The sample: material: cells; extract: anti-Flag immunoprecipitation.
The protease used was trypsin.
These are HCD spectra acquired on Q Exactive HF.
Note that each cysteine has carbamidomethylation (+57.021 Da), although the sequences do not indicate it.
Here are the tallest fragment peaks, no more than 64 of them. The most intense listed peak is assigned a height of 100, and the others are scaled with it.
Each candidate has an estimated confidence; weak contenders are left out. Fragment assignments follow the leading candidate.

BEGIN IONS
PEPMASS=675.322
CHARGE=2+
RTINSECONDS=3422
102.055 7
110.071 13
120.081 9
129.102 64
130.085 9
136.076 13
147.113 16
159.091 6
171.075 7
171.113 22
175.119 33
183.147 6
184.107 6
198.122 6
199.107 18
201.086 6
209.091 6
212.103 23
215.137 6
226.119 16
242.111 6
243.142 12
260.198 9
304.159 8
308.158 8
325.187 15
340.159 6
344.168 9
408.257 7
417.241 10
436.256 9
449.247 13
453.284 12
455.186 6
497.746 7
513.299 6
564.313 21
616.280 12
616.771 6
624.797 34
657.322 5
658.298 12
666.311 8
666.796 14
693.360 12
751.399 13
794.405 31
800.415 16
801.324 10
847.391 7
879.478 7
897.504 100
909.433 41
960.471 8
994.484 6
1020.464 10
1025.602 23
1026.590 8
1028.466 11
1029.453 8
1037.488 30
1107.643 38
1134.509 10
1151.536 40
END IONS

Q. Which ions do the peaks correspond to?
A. y1 = 175.119; y2 = 304.159; y3 = 417.241; y4 = 564.313; y5 = 693.360; y6 = 794.405; y7 = 909.433; y8 = 1037.488; y9 = 1151.536; y10(2+) = 624.797; b2 = 199.107; y8-17 = 1020.464; y9-17 = 1134.509; y10-17(2+) = 616.280; b9-18 = 1028.466; b9-17 = 1029.453; a2 = 171.113; precursor-18(2+) = 666.311; int(PNQ) = 340.159; int(PNQD) = 455.186; imm. E = 102.055; imm. F = 120.081

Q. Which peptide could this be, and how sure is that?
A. TPNQDTEFLER
Confidence: near certain

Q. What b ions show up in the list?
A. b2.

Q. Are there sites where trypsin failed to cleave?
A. Zero missed sites.